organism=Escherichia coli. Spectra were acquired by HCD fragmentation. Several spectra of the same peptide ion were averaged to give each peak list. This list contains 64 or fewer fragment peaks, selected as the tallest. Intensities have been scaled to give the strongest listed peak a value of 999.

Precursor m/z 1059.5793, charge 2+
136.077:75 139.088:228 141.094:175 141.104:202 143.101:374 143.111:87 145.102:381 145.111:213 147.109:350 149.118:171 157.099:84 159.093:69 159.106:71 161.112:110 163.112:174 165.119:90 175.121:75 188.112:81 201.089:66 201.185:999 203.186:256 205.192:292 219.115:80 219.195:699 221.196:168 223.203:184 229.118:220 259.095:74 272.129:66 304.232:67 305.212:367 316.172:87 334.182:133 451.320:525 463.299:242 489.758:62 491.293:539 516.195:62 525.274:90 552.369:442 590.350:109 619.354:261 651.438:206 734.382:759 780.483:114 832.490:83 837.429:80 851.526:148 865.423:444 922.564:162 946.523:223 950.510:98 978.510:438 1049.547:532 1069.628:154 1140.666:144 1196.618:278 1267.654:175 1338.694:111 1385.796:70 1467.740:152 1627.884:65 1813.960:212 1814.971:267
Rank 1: [iTRAQ8plex]-WQDMLAFAAEVTK[iTRAQ8plex] (0.99)
Molecular formula: C83[13C]14H152N22[15N]2O26S; Backbone bonds with an ion: 12 of 12; Residues the ladder does not order: none
Labelled peaks:
451.32  y1
552.37  y2
651.44  y3
780.48  y4
851.53  y5
922.56  y6
1069.63  y7
1140.67  y8
1627.88  y12
491.29  b1
619.35  b2
734.38  b3
865.42  b4
978.51  b5
1049.55  b6
1196.62  b7
1267.65  b8
1338.69  b9
1467.74  b10
463.30  a1
837.43  a4
950.51  a5
201.09  internal AE
219.12  internal AF
229.12  internal EV
272.13  internal AAE
316.17  internal MLA
159.09  Imm-W
305.21  cleaved tag